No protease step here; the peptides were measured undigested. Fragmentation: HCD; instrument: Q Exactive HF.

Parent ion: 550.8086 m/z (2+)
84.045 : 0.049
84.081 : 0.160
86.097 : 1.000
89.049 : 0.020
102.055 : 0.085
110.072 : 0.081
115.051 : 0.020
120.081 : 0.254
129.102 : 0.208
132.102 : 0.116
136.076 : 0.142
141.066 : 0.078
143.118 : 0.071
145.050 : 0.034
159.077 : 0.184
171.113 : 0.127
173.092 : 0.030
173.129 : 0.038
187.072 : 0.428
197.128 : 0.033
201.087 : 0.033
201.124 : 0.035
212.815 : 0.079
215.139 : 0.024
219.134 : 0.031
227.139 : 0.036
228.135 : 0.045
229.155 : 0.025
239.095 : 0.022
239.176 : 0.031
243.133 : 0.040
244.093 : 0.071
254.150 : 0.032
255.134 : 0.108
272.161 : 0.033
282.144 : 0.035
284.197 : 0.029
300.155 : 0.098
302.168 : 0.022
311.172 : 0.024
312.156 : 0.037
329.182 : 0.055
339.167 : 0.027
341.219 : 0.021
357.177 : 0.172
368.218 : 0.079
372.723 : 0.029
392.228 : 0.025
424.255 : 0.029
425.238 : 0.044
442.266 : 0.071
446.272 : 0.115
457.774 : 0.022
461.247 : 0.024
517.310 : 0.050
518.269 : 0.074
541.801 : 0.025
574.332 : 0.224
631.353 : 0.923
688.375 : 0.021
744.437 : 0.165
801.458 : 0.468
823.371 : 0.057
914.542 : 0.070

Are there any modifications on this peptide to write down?
Modifications to report: none.

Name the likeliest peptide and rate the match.
1) GELGLGGAGTRL, 0.99

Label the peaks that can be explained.
* 84.045 = imm. E-H2O
* 86.097 = imm. L/I
* 102.055 = imm. E
* 115.051 = int GG
* 132.102 = y1
* 143.118 = int LG-CO
* 159.077 = a2
* 171.113 = int LG
* 187.072 = b2
* 215.139 = int EL-CO
* 228.135 = int GLG
* 243.133 = int EL
* 272.161 = a3
* 282.144 = b3-H2O
* 284.197 = int LGL
* 300.155 = b3
* 329.182 = a4
* 339.167 = b4-H2O
* 341.219 = int LGLG
* 357.177 = b4
* 372.723 = y8++
* 392.228 = y9-H2O++
* 446.272 = y4
* 457.774 = y10++
* 517.310 = y5
* 541.801 = p-H2O++
* 574.332 = y6
* 631.353 = y7
* 744.437 = y8
* 801.458 = y9
* 914.542 = y10

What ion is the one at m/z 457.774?
You are looking at y10++ at m/z 457.774, which corresponds to the last 10 residues (LGLGGAGTRL), charge 2+.